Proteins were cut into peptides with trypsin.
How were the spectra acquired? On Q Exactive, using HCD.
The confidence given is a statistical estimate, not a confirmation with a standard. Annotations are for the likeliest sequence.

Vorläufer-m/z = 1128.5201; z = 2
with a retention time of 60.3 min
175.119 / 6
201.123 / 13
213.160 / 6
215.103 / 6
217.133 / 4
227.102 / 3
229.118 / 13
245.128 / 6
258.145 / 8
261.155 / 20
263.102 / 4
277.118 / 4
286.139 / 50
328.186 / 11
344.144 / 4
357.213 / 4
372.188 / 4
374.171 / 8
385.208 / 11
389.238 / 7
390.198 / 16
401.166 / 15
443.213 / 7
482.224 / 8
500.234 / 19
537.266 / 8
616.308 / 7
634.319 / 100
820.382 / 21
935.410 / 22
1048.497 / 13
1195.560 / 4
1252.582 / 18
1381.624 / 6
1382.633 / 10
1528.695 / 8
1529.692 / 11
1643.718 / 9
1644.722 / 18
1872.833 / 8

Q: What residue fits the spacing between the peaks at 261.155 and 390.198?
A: The gap comes to 129.043. The residue that fits is glutamate (E), residue mass 129.043.

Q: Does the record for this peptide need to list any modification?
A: Negative.

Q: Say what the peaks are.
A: y3 = 261.155, y4 = 390.198, y5 = 537.266, y6 = 634.319, y8 = 820.382, y9 = 935.410, y10 = 1048.497, y11 = 1195.560, y12 = 1252.582, y13 = 1381.624, y14 = 1528.695, y15 = 1643.718, b3 = 286.139, b4 = 385.208, b5 = 500.234, y4-18 = 372.188, y6-18 = 616.308, b5-18 = 482.224, a3 = 258.145, a4 = 357.213, internal DI-28 = 201.123, internal IV = 213.160, internal VD = 215.103, internal PF-28 = 217.133, internal EP = 227.102, internal DI = 229.118, internal PF = 245.128, internal DF = 263.102, internal FE = 277.118, internal DIV = 328.186, internal DID = 344.144, internal EPF = 374.171, internal DIVD = 443.213, y14 13C = 1529.692

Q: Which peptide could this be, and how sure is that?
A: GDIVDIDFEGFIDGEPFEGGK (prob. 99%)

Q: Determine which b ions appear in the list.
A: b3, b4 and b5.

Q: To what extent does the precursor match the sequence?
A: Calculated m/z: 1128.5208; error: -0.6 ppm.

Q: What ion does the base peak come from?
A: The peak at m/z 634.319 is the ion y6, which here means the last 6 residues (PFEGGK), charge 1+.